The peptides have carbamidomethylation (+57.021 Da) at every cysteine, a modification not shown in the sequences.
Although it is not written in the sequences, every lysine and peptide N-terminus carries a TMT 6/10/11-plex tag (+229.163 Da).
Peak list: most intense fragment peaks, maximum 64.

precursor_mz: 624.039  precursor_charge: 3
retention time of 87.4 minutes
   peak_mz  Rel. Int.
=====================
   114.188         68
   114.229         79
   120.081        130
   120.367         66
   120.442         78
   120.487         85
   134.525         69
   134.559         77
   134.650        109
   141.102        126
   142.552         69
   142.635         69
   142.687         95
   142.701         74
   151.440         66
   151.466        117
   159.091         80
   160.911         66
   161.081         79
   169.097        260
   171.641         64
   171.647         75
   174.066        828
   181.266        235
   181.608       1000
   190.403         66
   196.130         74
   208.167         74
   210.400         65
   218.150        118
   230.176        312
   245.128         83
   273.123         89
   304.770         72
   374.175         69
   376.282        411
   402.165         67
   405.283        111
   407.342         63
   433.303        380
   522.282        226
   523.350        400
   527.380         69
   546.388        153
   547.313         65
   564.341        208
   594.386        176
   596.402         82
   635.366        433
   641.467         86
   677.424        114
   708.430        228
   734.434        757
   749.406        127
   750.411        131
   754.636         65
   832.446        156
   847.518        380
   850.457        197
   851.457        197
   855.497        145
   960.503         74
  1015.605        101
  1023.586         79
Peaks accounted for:
376.28: y1 +K
523.35: y2 +F
594.39: y3 +A
708.43: y4 +N
855.50: y5 +F
1023.59: y7 +PA
522.28: b2 +EY
635.37: b3 +L
734.43: b4 +V
847.52: b5 +I
1015.61: b7 +PA
120.08: imm. F
Assignment: EYLVIPAFNAFK
Estimated confidence: 0.99
PTMs: only the fixed ones; Molecular formula: C86[13C]8H142N16[15N]2O21; Calculated mass: 1869.0806 Da; Intensity explained: 32%; Backbone bonds with an ion: 9 of 11; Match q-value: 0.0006; Protein match: L-threonine 3-dehydrogenase (tdh, Q8XEJ1); Position in protein: 123-134; Cleavage: one end was not made by the enzyme; Residues the ladder does not order: E1-Y2, P6-A7

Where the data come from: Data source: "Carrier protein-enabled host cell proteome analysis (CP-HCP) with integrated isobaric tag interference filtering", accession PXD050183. Taxonomy: Escherichia coli. The study tests how a high-abundance recombinant protein (BSA) interferes with quantification of E. coli host cell proteins in TMT-multiplexed carrier-proteome experiments. It compares MS2 and MS3 (SPS with real-time search) acquisition methods and introduces an interference detection channel to flag co-isolation and co-fragmentation. Recorded for this sample: strain: DH5-alpha; material: cell lysate digest; medium: LB broth. Cleavage enzyme: trypsin. Spectra were recorded on Orbitrap Fusion using HCD fragmentation.